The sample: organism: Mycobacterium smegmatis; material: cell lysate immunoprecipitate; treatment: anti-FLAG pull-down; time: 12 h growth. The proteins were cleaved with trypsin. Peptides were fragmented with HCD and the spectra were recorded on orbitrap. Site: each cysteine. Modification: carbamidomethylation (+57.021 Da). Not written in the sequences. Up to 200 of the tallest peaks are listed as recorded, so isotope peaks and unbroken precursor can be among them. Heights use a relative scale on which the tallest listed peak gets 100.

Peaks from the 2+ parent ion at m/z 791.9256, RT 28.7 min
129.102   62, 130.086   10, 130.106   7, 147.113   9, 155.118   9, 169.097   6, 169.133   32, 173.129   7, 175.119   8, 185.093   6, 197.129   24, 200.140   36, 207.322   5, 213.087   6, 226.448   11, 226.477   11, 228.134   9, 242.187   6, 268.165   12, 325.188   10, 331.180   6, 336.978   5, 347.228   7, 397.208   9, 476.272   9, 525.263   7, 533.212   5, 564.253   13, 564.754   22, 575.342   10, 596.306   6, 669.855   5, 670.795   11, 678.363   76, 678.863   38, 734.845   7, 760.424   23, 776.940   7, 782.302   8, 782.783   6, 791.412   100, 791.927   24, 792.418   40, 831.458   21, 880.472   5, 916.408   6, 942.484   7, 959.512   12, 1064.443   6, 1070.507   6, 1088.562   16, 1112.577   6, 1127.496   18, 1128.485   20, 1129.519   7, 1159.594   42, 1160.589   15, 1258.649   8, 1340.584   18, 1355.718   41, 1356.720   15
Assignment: NLPVAEQAGQVETVK [0.99]
Monoisotopic mass: 1581.8362 Da; Precursor error: +0.3 ppm; Matched intensity: 60%; Backbone bonds with an ion: 11 of 14; Measured neutral mass: 1581.837 Da
Labelled peaks:
y1: 147.113
y3: 347.228
y4: 476.272
y5: 575.342
y7: 760.424
y8: 831.458
y9: 959.512
y10: 1088.562
y11: 1159.594
y12: 1258.649
y13: 1355.718
y13²⁺: 678.363
b2: 228.134
b3: 325.188
y1-H2O: 129.102
y1-NH3: 130.086
y9-NH3: 942.484
y13-NH3²⁺: 669.855
a2: 200.140
parent²⁺: 791.927
int PV-CO: 169.133
int PV: 197.129
int PVA: 268.165
int PVAE: 397.208
int PVAEQA: 596.306
y1-H2O+i: 130.106
y13²⁺+i: 678.863
y11+i: 1160.589
y13+i: 1356.720